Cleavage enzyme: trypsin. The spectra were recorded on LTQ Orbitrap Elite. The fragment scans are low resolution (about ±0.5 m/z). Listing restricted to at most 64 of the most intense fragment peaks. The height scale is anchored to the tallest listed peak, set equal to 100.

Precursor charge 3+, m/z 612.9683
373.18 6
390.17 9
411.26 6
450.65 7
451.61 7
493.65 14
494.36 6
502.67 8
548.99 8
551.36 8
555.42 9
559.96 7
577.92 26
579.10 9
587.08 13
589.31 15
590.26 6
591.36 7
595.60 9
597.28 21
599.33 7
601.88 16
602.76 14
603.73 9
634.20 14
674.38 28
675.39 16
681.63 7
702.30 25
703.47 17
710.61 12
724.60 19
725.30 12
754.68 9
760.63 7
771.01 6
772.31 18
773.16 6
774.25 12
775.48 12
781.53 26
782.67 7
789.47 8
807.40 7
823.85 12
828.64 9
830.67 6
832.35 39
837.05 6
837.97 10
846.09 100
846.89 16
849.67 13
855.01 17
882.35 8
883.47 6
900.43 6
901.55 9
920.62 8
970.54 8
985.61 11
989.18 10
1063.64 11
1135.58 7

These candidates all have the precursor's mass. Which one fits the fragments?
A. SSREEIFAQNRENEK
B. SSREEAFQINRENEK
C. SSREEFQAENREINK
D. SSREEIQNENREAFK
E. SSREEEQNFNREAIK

Answer A: SSREEIFAQNRENEK. Ion types: b and y; matched: 13 for A, 10 for B, 6 for C, 8 for D and 5 for E.

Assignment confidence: 0.99
What each peak is:
390.17  y3
589.31  b5
590.26  b5 13C
674.38  a6
702.30  b6
724.60  b12++
772.31  y6-NH3 or b13-H2O++
781.53  b13++
789.47  y6
832.35  y13++
837.05  b14-H2O++
846.09  b14++
900.43  y7-NH3
920.62  b8
970.54  y8-H2O
1135.58  y9